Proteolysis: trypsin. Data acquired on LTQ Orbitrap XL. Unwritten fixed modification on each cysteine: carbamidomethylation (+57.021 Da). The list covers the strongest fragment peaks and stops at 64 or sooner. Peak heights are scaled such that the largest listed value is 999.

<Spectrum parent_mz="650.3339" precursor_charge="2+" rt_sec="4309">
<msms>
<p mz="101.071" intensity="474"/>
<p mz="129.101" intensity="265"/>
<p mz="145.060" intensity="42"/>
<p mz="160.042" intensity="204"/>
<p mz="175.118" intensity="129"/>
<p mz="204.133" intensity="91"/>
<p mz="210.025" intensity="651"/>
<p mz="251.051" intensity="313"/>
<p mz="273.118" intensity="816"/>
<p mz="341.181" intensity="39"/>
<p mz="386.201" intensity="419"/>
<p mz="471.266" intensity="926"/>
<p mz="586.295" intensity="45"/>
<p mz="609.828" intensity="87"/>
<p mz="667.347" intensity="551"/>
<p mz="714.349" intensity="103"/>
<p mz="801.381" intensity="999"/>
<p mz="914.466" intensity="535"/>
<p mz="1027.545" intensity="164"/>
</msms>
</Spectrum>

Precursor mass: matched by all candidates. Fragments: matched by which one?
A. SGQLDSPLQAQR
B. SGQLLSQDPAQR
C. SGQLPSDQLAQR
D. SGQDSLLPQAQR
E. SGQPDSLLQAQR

Answer: B

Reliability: 99%
Assigned peaks: {"101.071": "immonium Q", "145.060": "b2", "175.118": "y1", "273.118": "b3", "386.201": "b4", "471.266": "y4", "586.295": "y5", "714.349": "y6", "801.381": "y7", "914.466": "y8", "1027.545": "y9"}